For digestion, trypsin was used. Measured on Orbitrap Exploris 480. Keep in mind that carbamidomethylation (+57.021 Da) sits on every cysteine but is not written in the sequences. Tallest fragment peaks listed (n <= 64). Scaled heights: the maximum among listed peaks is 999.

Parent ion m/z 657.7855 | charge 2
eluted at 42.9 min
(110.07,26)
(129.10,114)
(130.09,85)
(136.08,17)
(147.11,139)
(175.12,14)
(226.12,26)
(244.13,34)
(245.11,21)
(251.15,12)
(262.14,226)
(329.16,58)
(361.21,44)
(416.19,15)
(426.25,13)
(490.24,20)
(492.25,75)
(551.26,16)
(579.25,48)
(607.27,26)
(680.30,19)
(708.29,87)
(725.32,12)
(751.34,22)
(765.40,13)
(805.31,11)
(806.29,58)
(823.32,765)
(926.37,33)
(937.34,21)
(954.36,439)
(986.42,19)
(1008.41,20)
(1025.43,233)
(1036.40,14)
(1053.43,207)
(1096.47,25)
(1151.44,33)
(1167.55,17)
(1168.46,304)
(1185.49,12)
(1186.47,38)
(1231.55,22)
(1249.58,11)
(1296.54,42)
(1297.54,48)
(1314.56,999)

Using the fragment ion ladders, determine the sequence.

Neutral precursor mass: 1313.556 Da, from m/z 657.7855 at charge 2+.

y ladder, starting at 19.018 for water plus a proton, read from the C-terminus:
y1 147.11: +128.09 = K
y2 262.14: +115.03 = D
y3 361.21: +99.07 = V
y4 492.25: +131.04 = M
y5 607.27: +115.02 = D
y 986.42: +379.15 = a gap (residues unknown)
Last y -> MH+ (whole peptide): 328.14 = a gap (residues unknown)

The b series goes from the N-terminus, and its starting value is a proton (1.007):
b 329.16: +328.15 = a gap (residues unknown)
b 416.19: +87.03 = S
b 579.25: +163.06 = Y
b 708.29: +129.04 = E
b 823.32: +115.03 = D
b 954.36: +131.04 = M
b 1053.43: +99.07 = V
b 1168.46: +115.03 = D
Final b -> MH+ less water: 128.09 = K

That gives [328.15]SYEDMVDK; these steps do not settle the rest.

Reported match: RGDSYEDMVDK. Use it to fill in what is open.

Gap 328.15 -> RGD (328.150)
Calculated mass 1313.556 Da; observed 1313.556 Da.

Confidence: 0.99
Fragment assignments: {"y1": 147.11, "y2": 262.14, "y3": 361.21, "y4": 492.25, "y5": 607.27, "y8": 986.42, "b3": 329.16, "b4": 416.19, "b5": 579.25, "b6": 708.29, "b7": 823.32, "b8": 954.36, "b9": 1053.43, "b10": 1168.46, "y1-H2O": 129.10, "y1-NH3": 130.09, "y2-H2O": 244.13, "y2-NH3": 245.11, "b7-H2O": 805.31, "b7-NH3": 806.29, "b8-NH3": 937.34, "b9-NH3": 1036.40, "b10-NH3": 1151.44, "a5": 551.26, "a6": 680.30, "a8": 926.37, "a9": 1025.43, "p": 1314.56, "imm(Y)": 136.08}